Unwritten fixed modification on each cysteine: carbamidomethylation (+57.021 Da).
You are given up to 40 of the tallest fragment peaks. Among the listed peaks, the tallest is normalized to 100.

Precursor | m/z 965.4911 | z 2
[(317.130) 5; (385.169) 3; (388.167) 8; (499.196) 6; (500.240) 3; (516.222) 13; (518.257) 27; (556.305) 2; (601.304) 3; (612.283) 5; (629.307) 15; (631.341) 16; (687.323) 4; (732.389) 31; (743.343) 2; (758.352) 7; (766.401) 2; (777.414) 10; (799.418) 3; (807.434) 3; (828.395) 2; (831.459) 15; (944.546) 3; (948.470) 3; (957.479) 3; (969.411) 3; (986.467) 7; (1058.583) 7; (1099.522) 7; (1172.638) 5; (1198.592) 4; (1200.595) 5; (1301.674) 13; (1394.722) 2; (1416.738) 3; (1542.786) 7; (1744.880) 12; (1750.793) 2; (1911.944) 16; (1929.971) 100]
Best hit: NAMAQIENNLVTIENQK (very high)
Mods: none; Chemical formula: C80H136N24O29S; Bond coverage: 12 of 16; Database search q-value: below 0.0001; Protein's organism: Flavobacterium johnsoniae
Peaks accounted for:
[(317.130) 5 b3; (385.169) 3 unassigned; (388.167) 8 b4; (499.196) 6 b5-NH3; (500.240) 3 y4-H2O; (516.222) 13 b5; (518.257) 27 y4; (556.305) 2 unassigned; (601.304) 3 unassigned; (612.283) 5 b6-NH3; (629.307) 15 b6; (631.341) 16 y5; (687.323) 4 unassigned; (732.389) 31 y6; (743.343) 2 unassigned; (758.352) 7 b7; (766.401) 2 unassigned; (777.414) 10 unassigned; (799.418) 3 unassigned; (807.434) 3 y14++; (828.395) 2 unassigned; (831.459) 15 y7; (944.546) 3 y8; (948.470) 3 unassigned; (957.479) 3 unassigned; (969.411) 3 b9-NH3; (986.467) 7 unassigned; (1058.583) 7 y9; (1099.522) 7 b10; (1172.638) 5 y10; (1198.592) 4 b11; (1200.595) 5 unassigned; (1301.674) 13 y11; (1394.722) 2 b13-H2O; (1416.738) 3 unassigned; (1542.786) 7 unassigned; (1744.880) 12 y15; (1750.793) 2 unassigned; (1911.944) 16 unassigned; (1929.971) 100 p]

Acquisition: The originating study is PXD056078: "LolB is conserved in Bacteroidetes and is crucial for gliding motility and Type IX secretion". Source species: Flavobacterium johnsoniae. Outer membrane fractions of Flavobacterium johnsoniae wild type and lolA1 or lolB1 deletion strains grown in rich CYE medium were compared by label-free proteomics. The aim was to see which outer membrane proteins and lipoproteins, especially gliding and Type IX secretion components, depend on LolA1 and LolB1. Digested with trypsin. Mass spectrometer used: timsTOF Pro.